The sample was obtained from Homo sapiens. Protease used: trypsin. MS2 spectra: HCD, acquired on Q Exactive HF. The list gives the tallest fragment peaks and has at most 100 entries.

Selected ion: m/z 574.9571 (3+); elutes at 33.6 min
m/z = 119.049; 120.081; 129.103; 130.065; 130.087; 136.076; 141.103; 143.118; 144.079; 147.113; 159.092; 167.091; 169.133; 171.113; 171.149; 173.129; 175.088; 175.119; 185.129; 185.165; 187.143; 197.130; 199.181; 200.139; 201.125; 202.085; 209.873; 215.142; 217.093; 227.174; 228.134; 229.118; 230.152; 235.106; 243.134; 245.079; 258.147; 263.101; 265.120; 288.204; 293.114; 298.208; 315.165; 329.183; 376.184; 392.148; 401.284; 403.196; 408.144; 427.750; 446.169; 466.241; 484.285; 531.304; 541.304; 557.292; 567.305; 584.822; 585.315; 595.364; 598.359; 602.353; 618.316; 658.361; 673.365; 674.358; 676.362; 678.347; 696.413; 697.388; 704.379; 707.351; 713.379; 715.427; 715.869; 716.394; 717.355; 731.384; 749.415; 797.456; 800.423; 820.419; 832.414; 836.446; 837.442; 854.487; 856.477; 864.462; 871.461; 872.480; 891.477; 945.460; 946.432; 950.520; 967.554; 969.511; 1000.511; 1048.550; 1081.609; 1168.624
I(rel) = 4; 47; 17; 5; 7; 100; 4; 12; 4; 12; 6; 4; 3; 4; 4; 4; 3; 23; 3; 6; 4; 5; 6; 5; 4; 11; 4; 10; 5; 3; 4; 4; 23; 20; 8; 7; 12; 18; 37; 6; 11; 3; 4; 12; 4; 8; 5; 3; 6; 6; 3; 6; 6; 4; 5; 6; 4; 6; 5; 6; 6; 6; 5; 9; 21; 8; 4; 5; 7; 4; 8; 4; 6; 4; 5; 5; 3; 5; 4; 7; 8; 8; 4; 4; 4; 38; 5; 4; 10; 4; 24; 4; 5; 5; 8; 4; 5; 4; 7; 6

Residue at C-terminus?
Residue: arginine (R).

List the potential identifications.
YEDFSNLGTTH(cam)LLR (probable)

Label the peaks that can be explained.
120.081 = immonium F, 136.076 = immonium Y, 143.118 = LG-CO internal, 171.113 = LG internal, 175.119 = y1, 199.181 = LL-CO internal, 200.139 = NL-CO internal, 227.174 = LL internal, 228.134 = NL internal, 235.106 = FS internal, 263.101 = DF internal, 265.120 = a2, 288.204 = y2, 293.114 = b2, 315.165 = SNL internal, 401.284 = y3, 408.144 = b3, 427.750 = y7(2+), 484.285 = y8(2+), 541.304 = y9(2+), 584.822 = y10(2+), 595.364 = y4, 658.361 = y11(2+), 696.413 = y5, 707.351 = y12-NH3(2+), 715.869 = y12(2+), 797.456 = y6, 837.442 = y7-NH3, 854.487 = y7, 967.554 = y8, 1081.609 = y9, 1168.624 = y10

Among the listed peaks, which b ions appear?
b2 and b3.

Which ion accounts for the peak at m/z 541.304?
It is y9(2+) at m/z 541.304: the last 9 residues (NLGTTHLLR), charge 2+.